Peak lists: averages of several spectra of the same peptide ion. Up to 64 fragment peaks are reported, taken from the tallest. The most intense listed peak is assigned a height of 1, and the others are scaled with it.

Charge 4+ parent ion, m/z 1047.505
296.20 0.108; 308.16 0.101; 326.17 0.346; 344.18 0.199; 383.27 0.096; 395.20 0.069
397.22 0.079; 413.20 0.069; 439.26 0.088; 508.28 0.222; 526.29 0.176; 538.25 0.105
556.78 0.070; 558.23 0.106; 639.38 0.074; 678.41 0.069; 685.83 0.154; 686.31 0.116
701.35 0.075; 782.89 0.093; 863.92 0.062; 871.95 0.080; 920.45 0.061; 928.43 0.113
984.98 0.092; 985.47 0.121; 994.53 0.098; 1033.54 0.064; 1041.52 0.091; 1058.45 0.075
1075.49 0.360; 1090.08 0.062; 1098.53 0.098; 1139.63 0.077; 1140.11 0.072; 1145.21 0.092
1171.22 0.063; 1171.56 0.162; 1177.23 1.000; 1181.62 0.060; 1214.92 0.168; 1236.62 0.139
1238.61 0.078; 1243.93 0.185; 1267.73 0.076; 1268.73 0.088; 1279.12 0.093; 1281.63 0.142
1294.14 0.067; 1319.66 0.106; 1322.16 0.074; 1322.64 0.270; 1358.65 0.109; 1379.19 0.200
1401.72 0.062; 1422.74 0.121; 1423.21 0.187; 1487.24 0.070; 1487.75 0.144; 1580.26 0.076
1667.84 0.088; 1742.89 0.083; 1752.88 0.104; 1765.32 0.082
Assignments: 678.41 y5 | 397.22 y6++ | 556.78 y9++ | 685.83 y11++ | 863.92 y14++ | 928.43 y15++ | 984.98 y16++ | 1041.52 y17++ | 1423.21 y23++ | 1487.75 y24++ | 1145.21 y28+++ | 1319.66 y33+++ | 344.18 b3 | 326.17 b3-H2O | 439.26 b4-H2O | 526.29 b5-H2O | 639.38 b6-H2O | 985.47 y16++ isotope
Possible identities:
1. ETILSLPGSEWEKEDYLN(+0.98)LIEQLDEEGFDDFTRVR 0.90
Modifications: deamidation on N18 | Monoisotopic mass: 4185.9906 Da | Share of listed intensity explained: 28% | Backbone bonds with an ion: 13 of 34 | Source protein: Ribosomal protein S12 methylthiotransferase accessory factor YcaO (ycaO, P75838) | Residues: 412-446 | Taxon: Escherichia coli | Order taken from the database: E1-T2, L4-P7, G8-W11, K13-N18, Q22-D24, G27-D29, F31-R35

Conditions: Sample from Escherichia coli. Fragmentation type: HCD.